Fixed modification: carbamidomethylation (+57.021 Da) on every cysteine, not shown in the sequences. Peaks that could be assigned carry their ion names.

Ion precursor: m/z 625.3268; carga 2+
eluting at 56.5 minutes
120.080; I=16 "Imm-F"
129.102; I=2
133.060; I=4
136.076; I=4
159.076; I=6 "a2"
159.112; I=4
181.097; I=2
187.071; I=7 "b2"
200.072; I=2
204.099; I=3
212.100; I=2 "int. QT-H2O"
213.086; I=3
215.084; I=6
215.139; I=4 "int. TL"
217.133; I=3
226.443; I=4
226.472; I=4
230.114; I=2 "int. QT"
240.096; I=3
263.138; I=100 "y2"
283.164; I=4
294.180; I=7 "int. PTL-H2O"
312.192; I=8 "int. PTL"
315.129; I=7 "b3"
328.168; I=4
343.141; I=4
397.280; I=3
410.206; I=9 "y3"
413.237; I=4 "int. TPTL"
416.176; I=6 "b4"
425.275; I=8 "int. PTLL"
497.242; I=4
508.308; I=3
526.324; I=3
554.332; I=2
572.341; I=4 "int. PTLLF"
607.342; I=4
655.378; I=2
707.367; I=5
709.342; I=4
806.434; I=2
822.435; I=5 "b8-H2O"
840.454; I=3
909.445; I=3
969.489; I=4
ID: DAQTPTLLFPF (high)
Theoretical neutral mass: 1248.6390 Da | Precursor error: +0.0 ppm | Share of listed intensity explained: 66% | Backbone bonds with an ion: 5 of 10 | Specificity: one end was not made by the enzyme

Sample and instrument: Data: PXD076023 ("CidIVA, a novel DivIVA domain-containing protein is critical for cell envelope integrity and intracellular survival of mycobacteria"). The digest was prepared with trypsin. Run on orbitrap, fragmented with HCD.